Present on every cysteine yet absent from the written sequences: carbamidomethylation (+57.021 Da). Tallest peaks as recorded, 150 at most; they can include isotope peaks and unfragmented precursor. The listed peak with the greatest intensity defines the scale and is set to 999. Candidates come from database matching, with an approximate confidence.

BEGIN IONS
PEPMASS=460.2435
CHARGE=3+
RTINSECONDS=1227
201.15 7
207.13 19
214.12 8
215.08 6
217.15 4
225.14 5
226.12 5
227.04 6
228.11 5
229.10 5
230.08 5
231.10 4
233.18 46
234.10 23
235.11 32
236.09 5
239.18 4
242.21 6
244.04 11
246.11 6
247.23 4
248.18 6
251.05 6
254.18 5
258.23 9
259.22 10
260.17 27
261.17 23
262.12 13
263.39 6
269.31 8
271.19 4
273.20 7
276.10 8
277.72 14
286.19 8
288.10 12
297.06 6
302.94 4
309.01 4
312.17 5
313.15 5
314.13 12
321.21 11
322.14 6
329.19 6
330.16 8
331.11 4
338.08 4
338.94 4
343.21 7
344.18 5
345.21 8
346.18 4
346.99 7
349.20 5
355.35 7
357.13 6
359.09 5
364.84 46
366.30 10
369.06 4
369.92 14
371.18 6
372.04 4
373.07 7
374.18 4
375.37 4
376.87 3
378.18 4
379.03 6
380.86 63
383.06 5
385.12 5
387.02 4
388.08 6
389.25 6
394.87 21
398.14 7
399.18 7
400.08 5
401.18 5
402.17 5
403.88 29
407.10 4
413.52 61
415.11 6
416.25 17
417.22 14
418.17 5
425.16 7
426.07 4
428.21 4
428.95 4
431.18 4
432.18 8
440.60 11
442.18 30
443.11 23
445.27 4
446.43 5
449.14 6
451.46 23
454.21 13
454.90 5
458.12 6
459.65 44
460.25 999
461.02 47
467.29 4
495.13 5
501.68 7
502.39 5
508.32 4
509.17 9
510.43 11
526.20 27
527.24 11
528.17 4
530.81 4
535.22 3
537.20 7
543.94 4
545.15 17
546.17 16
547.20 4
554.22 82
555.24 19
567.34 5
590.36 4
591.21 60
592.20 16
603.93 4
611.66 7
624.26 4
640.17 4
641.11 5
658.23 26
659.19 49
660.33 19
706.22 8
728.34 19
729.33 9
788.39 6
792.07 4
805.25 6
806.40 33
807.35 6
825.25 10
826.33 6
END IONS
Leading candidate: RPYHPHMTLAR - 0.98
Mods: none; Calculated mass: 1377.7088 Da; Explained intensity: 15%; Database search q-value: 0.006; Protein: RNA 2',3'-cyclic phosphodiesterase (ytlP, O34570); Protein's organism: Bacillus subtilis; Precursor neutral mass: 1377.709 Da; Residues the ladder does not order: R1-P2, Y3-H4, M7-L9, A10-R11
Fragment matches:
y2 +AR: 246.11
y5 +MTL: 591.21
y6 +H: 728.34
y6++: 364.84
y7 +P: 825.25
y7++: 413.52
b2 +RP: 254.18
b4 +YH: 554.22
b4++: 277.72
b6 +PH: 788.39
b6++: 394.87
b3-H2O: 399.18
b4-NH3: 537.20
b4 iso1: 555.24
y5 iso1: 592.20
y6 iso1: 729.33
y7 iso1: 826.33

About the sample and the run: Biological source: Bacillus subtilis subsp. subtilis NCIB 3610 = ATCC 6051 = DSM 10. Sample details: strain: NCIB 3610; material: pellicle biofilm cells; time: 28 h. Digestion of the proteins employed trypsin. Peptides were fragmented with HCD. Fragment m/z values are accurate only to about 0.5.